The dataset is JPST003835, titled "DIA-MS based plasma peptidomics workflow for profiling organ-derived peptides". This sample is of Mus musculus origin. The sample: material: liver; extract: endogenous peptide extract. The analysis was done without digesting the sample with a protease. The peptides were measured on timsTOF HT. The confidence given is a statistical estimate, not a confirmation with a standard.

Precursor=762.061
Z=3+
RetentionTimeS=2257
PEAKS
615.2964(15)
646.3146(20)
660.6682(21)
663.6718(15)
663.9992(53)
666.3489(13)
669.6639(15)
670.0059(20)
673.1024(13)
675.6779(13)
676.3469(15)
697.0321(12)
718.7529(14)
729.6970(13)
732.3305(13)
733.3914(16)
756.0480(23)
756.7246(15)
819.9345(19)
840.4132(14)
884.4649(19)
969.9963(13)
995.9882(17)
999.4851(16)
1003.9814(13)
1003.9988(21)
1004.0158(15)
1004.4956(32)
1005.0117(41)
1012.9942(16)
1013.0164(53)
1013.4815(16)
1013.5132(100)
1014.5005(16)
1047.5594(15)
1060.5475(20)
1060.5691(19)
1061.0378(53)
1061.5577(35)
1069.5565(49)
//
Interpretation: AQEKLYKEYLQMLQNGSLQ [tentative]
Observed mass: 2283.161 Da
Assignments: {"y6": 646.3146, "b6": 733.3914, "b13++": 819.9345, "b17-NH3++": 1004.4956, "b17++": 1013.0164, "b17++ isotope": 1013.5132, "b18-H2O++": 1060.5475, "b18-NH3++": 1061.0378, "b18++": 1069.5565}